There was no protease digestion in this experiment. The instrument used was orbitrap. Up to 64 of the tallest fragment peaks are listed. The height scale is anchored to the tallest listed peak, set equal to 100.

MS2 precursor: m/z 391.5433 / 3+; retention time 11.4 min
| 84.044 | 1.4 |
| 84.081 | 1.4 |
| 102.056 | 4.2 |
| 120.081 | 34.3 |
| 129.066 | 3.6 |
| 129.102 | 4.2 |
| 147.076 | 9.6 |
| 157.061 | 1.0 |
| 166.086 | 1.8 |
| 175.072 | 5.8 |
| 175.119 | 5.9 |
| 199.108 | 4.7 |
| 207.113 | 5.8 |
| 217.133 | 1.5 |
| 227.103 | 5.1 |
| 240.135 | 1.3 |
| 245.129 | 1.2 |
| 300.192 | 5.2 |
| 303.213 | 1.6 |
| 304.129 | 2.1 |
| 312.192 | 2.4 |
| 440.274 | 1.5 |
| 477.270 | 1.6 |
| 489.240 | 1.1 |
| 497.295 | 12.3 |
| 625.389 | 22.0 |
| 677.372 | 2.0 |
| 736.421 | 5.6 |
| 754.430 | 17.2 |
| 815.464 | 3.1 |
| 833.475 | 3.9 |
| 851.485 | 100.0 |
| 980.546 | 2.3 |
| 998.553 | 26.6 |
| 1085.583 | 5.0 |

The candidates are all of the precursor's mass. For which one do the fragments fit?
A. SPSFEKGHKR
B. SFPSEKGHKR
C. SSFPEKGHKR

SSFPEKGHKR, listed as C.

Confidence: 99%
Peaks accounted for: {"851.49": "y7", "120.08": "imm. F", "998.55": "y8", "625.39": "y5", "754.43": "y6", "497.30": "y4", "147.08": "a2", "175.12": "y1", "175.07": "b2", "736.42": "y6-18", "227.10": "internal PE", "1085.58": "y9", "199.11": "internal PE-28", "102.06": "imm. E", "833.48": "y7-18", "980.55": "y8-18", "304.13": "b3-18", "677.37": "internal PEKGHK", "303.21": "y2", "217.13": "internal FP-28", "440.27": "y3", "84.08": "imm. K-17", "84.04": "imm. E-18", "245.13": "internal FP", "157.06": "b2-18"}